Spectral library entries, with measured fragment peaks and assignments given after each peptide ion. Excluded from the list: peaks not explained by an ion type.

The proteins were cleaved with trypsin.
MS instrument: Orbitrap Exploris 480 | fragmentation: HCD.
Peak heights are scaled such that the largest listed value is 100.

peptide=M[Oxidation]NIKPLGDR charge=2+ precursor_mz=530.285
175.119 | 43% [y1+]; 198.087 | 16% [b2-CH4SO+]
262.086 | 26% [b2+]; 375.171 | 14% [b3+]
498.286 | 23% [precursor-CH4SO++]; 557.304 | 100% [y5+]
685.399 | 39% [y6+]; 798.483 | 14% [y7+]
P(correct): 0.99

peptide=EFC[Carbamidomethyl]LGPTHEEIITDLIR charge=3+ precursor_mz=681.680
110.071 | 21% [immonium H]; 120.081 | 27% [immonium F]
133.043 | 86% [immonium C(cam)]; 175.119 | 18% [y1+]
249.124 | 61% [a2+]; 259.108 | 21% [b2-H2O+]
267.109 | 9% [int(HE)]; 277.119 | 10% [b2+]
393.188 | 11% [int(GPTH)]; 401.287 | 34% [y3+]
419.138 | 78% [b3-H2O+]; 437.149 | 17% [b3+]
516.314 | 16% [y4+]; 594.250 | 8% [int(PTHEE)]
617.361 | 57% [y5+]; 619.840 | 49% [y10++]
718.891 | 28% [y12++]; 730.445 | 53% [y6+]
738.396 | 16% [y13-H2O++]; 747.401 | 100% [y13++]
764.355 | 16% [b13++]; 803.943 | 41% [y14++]
843.528 | 27% [y7+]; 875.450 | 11% [y15-NH3++]
883.958 | 29% [y15++]; 972.571 | 42% [y8+]
1101.615 | 55% [y9+]; 1182.488 | 14% [b10-H2O+]
1238.674 | 17% [y10+]; 1339.718 | 10% [y11+]
P(correct): 0.99

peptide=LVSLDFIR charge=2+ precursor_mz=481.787
120.081 | 1% [immonium F]; 173.128 | 5% [int(SL-CO)]
175.119 | 10% [y1+]; 185.165 | 61% [a2+]
187.108 | 2% [int(VS)]; 201.123 | 2% [int(SL)]
213.160 | 14% [b2+]; 235.108 | 1% [int(DF-CO)]
261.160 | 1% [int(FI)]; 263.103 | 1% [int(DF)]
271.177 | 3% [y2-NH3+]; 282.182 | 2% [b3-H2O+]
288.203 | 2% [y2+]; 300.192 | 2% [b3+]
316.150 | 6% [int(SLD)]; 418.244 | 2% [y3-NH3+]
435.271 | 19% [y3+]; 463.218 | 3% [int(SLDF)]
533.272 | 2% [y4-NH3+]; 550.298 | 14% [y4+]
663.382 | 7% [y5+]; 732.401 | 2% [y6-H2O+]
733.391 | 2% [y6-NH3+]; 750.413 | 100% [y6+]
831.470 | 2% [y7-H2O+]; 849.481 | 13% [y7+]
P(correct): 0.99